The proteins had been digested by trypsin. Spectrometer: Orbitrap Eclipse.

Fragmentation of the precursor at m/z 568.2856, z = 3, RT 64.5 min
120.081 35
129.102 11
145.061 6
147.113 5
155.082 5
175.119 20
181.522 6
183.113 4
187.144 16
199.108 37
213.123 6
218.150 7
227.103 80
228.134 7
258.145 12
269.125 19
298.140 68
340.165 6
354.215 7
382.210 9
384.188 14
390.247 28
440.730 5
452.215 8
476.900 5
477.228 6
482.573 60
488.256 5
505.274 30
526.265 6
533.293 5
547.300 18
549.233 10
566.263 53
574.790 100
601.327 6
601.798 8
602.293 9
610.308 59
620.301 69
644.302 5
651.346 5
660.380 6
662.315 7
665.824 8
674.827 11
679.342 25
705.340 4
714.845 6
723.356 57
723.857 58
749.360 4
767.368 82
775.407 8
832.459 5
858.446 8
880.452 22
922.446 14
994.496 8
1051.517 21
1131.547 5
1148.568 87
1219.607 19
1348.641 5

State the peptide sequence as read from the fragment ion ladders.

A neutral mass of 1701.835 Da follows from the precursor at m/z 568.2856 with charge 3+.

The y ions, taken from the C-terminus, build up from water plus a proton (19.018):
y1 175.119: +156.101 = R
y3 390.247: +215.128 = a gap, perhaps K + S
y4 505.274: +115.027 = D
y5 620.301: +115.027 = D
y6 767.368: +147.067 = F
y7 880.452: +113.084 = L/I
y8 994.496: +114.044 = N
y9 1051.517: +57.021 = G
y10 1148.568: +97.051 = P
y11 1219.607: +71.039 = A
y12 1348.641: +129.034 = E
Difference between MH+ and the last y ion: 354.20 = a gap (residues unknown)

b fragments, read from the N-terminus, starting with one proton (1.007):
b2 145.061: +144.054 = a gap, perhaps G + S
b3 258.145: +113.084 = L/I

Between the cleavages of b 258.145 and y 1348.641, by the precursor mass: 97.06 = P

Combined: [144.054 Da]LPEAPGNLFDD[215.128 Da]R. These steps give only the mass of each gap. L is written for L/I.

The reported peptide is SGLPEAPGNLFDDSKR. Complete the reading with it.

SG weighs 144.053, for the gap of 144.054.
SK weighs 215.127, for the gap of 215.128.
The whole peptide comes to 1701.832 Da, against 1701.835 measured.

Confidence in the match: confident, 99%
Peak identities: [(120.081, "Imm-F"), (145.061, "b2"), (155.082, "int(PG)"), (175.119, "y1"), (199.108, "int(PE-CO)"), (227.103, "int(PE)"), (228.134, "int(NL)"), (258.145, "b3"), (269.125, "int(PGN)"), (298.140, "int(PEA)"), (382.210, "int(PGNL)"), (384.188, "y6++"), (390.247, "y3"), (440.730, "y7++"), (452.215, "int(PEAPG)"), (482.573, "y13+++"), (505.274, "y4"), (526.265, "y9++"), (574.790, "y10++"), (601.798, "y11-NH3++"), (602.293, "y5-H2O"), (610.308, "y11++"), (620.301, "y5"), (644.302, "int(PGNLFD)"), (665.824, "y12-H2O++"), (674.827, "y12++"), (714.845, "y13-NH3++"), (723.356, "y13++"), (723.857, "y13++ 13C"), (749.360, "y6-H2O"), (767.368, "y6"), (880.452, "y7"), (994.496, "y8"), (1051.517, "y9"), (1131.547, "y10-NH3"), (1148.568, "y10"), (1219.607, "y11"), (1348.641, "y12")]